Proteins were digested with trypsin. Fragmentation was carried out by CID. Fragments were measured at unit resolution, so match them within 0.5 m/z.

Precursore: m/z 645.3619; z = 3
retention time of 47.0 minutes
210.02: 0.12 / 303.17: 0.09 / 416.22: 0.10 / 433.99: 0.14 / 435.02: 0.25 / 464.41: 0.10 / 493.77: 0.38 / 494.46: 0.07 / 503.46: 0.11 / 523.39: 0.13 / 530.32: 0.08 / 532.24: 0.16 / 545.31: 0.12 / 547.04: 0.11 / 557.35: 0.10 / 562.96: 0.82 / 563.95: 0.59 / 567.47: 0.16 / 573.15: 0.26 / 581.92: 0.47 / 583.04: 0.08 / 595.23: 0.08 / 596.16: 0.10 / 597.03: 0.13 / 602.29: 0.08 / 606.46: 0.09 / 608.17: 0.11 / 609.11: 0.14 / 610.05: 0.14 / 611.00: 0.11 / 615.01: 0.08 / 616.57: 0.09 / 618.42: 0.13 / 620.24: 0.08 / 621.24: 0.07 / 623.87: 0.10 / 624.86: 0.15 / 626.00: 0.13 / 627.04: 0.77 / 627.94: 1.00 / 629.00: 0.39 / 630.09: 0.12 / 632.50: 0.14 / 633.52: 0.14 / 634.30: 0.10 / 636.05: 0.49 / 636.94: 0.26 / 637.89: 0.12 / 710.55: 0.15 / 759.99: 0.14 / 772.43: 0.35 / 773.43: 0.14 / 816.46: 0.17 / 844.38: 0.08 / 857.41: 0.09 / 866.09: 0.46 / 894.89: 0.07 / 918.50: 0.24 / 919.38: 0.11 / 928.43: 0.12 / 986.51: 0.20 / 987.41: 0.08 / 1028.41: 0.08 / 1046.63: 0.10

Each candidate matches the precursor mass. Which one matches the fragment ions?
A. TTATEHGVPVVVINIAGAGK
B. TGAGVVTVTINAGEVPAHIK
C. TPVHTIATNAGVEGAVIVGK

The peptide is TPVHTIATNAGVEGAVIVGK (C). Matched fragment ions of the b and y series: 6 for A, 2 for B and 16 for C.

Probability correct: 99%
Peak identities: 581.92 (b12++); 866.09 (b18++); 772.43 (y8+); 918.50 (b9-NH3+); 816.46 (b17++); 532.24 (b11++); 710.55 (b15++); 759.99 (b16++); 773.43 (y8+ iso1); 523.39 (b11-H2O++); 928.43 (y10+); 919.38 (b9-NH3+ iso1); 608.17 (y13++); 557.35 (y12++); 416.22 (y4+); 303.17 (y3+); 894.89 (b19++)